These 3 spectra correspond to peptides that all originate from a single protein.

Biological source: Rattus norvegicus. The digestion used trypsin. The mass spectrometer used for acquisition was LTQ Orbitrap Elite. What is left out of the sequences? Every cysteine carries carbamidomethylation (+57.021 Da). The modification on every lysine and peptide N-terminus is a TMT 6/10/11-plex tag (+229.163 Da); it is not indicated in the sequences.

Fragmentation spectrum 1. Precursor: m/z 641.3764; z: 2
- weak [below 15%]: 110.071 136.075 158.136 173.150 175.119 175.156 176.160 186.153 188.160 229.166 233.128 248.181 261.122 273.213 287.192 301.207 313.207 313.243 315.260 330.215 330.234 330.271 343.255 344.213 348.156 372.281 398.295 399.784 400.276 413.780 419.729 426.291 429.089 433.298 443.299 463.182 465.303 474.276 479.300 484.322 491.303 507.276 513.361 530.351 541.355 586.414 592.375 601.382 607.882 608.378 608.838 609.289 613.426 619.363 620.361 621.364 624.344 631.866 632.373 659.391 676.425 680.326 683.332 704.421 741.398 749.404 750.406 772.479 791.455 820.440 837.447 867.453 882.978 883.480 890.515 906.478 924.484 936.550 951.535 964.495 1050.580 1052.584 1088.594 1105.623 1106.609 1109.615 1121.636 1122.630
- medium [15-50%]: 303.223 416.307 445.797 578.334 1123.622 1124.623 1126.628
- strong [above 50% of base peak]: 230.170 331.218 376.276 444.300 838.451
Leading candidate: TIPYSDK (very strong)
Peaks accounted for: 136.075 -> immonium Y, 230.170 -> whole tag, 233.128 -> int PY-CO, 261.122 -> int PY, 303.223 -> a1, 331.218 -> b1, 348.156 -> int PYS, 376.276 -> y1, 416.307 -> a2, 419.729 -> y5²⁺, 426.291 -> b2-H2O, 444.300 -> b2, 463.182 -> int PYSD, 474.276 -> y2-NH3, 491.303 -> y2, 513.361 -> a3, 541.355 -> b3, 578.334 -> y3, 632.373 -> parent-H2O²⁺, 676.425 -> a4, 704.421 -> b4, 741.398 -> y4, 791.455 -> b5, 820.440 -> y5-H2O, 838.451 -> y5, 906.478 -> b6, 951.535 -> y6

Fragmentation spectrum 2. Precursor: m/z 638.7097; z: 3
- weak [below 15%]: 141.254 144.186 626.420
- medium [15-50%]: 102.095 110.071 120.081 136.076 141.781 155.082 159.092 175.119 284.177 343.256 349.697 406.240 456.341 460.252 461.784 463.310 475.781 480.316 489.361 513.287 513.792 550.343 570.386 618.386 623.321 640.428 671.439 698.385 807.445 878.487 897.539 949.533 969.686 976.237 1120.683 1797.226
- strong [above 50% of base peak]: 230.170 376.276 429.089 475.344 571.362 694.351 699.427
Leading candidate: LHSMIVDLDSVVK (very strong)
Peaks accounted for: 110.071 -> immonium H, 230.170 -> whole tag, 284.177 -> b3²⁺, 343.256 -> b1, 349.697 -> b4²⁺, 376.276 -> y1, 406.240 -> b5²⁺, 475.344 -> y2, 480.316 -> b2, 513.287 -> b7²⁺, 698.385 -> b4

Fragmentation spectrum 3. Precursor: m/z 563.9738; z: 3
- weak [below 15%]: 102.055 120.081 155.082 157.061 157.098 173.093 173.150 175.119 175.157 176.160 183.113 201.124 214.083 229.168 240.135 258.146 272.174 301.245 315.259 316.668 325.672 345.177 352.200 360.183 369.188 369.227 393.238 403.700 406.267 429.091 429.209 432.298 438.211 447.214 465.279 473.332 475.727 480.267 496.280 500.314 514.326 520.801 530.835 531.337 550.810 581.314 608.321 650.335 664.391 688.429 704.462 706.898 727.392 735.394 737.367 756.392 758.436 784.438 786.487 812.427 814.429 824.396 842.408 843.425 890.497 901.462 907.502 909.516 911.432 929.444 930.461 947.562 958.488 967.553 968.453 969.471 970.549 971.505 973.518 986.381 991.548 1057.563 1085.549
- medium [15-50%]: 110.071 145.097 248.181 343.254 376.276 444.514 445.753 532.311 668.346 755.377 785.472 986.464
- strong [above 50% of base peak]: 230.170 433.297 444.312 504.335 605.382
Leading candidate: YSTSSSSGVTAGK (very strong)
Peaks accounted for: 230.170 -> whole tag, 240.135 -> int GVT-H2O, 258.146 -> int GVT, 345.177 -> int SGVT, 376.276 -> y1, 393.238 -> b1, 433.297 -> y2, 480.267 -> b2, 504.335 -> y3, 581.314 -> b3, 605.382 -> y4, 650.335 -> b4-H2O, 668.346 -> b4, 737.367 -> b5-H2O, 755.377 -> b5, 824.396 -> b6-H2O, 842.408 -> b6, 911.432 -> b7-H2O, 929.444 -> b7, 968.453 -> b8-H2O, 986.464 -> b8

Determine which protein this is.
MICOS complex subunit Mic60 (Immt, Q3KR86).

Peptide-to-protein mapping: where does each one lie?
YSTSSSSGVTAGK (33-45), TIPYSDK (78-84), LHSMIVDLDSVVK (283-295).

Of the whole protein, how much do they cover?
33/609 residues (5%).